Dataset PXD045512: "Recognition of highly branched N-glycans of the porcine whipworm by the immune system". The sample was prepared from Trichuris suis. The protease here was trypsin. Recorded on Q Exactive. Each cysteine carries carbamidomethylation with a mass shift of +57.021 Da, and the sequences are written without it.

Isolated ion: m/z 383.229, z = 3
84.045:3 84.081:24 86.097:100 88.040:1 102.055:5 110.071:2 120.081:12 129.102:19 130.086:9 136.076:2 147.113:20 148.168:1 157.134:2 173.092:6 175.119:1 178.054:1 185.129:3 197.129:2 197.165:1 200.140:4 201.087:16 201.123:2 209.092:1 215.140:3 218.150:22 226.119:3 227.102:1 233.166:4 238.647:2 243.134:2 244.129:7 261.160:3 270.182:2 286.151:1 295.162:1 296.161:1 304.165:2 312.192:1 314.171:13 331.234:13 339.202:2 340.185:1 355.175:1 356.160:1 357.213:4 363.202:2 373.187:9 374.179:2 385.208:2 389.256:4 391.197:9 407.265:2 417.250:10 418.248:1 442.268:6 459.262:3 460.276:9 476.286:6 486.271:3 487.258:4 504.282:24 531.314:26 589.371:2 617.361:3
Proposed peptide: DKFLIAELAK
Conf.: almost certain, 99%
Also possible: nothing close
Theoretical neutral mass: 1146.6649 Da; Explained intensity: 89%; Measured neutral mass: 1146.665 Da
Ion assignments:
imm. L/I	86.10
y5	531.31
b4	504.28
imm. K-NH3	84.08
y2	218.15
y1	147.11
y1-H2O	129.10
internal AE	201.09
y3	331.23
internal IAE	314.17
imm. F	120.08
b3	391.20
y4	460.28
y1-NH3	130.09
b3-H2O	373.19
b2	244.13
a4	476.29
internal AE-CO	173.09
y4-H2O	442.27
imm. E	102.06
internal KFL	389.26
y2-H2O	200.14
b4-NH3	487.26
internal FL-CO	233.17
internal FL	261.16
b5	617.36
internal IA	185.13
b4-H2O	486.27
b2-H2O	226.12
internal EL-CO	215.14
imm. E-H2O	84.05
internal IA-CO	157.13
internal AELA	385.21
internal EL	243.13
a3	363.20
y2-NH3	201.12
a5	589.37
internal IAE-H2O	296.16
b2-NH3	227.10
a1	88.04